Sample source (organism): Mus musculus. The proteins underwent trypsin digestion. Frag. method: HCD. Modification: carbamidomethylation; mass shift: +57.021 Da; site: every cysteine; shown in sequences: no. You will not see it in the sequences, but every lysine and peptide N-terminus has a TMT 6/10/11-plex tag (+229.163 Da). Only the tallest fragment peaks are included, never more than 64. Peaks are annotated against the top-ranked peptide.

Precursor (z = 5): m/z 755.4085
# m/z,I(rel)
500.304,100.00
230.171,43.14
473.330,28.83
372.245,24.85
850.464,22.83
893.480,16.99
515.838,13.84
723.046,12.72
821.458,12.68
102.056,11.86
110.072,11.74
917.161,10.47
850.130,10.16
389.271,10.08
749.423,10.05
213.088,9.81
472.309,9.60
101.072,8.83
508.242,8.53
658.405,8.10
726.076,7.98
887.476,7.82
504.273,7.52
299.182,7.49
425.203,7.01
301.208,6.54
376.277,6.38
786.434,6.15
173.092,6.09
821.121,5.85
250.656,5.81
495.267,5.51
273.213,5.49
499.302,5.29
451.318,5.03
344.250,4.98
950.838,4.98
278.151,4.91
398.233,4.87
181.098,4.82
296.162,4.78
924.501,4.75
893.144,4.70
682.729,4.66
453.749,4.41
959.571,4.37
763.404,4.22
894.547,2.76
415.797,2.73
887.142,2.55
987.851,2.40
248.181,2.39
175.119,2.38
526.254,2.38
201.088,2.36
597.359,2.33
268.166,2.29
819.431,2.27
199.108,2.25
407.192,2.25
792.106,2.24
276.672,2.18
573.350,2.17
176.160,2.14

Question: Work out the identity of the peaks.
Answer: 101.072 (Imm-Q); 102.056 (Imm-E); 173.092 (internal-TA); 181.098 (internal-PT-H2O); 199.108 (internal-PT); 201.088 (internal-AE); 230.171 (whole tag); 273.213 (a_1); 278.151 (internal-PPT-H2O); 296.162 (internal-PPT); 301.208 (b_1); 344.250 (a_2); 372.245 (b_2); 376.277 (y_1); 415.797 (y_3++); 425.203 (internal-PPTE); 451.318 (y_4++); 472.309 (a_3); 473.330 (y_2); 500.304 (b_3); 515.838 (y_5++); 526.254 (internal-PPTET); 573.350 (y_6++); 597.359 (b_4); 658.405 (y_8++); 682.729 (y_12+++); 749.423 (y_14+++); 792.106 (y_15+++); 821.121 (y_16+++); 821.458 (y_16+++ isotope); 850.130 (y_17+++); 850.464 (y_17+++ isotope); 893.144 (y_18+++); 894.547 (y_10++); 924.501 (b_7)

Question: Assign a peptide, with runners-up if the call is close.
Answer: AAQPPTETAESSQAEEEKDAVDEAKPK
How sure: confident, 99%

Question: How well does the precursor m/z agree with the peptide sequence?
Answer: theoretical_mz=755.4038; error=+6.2 ppm.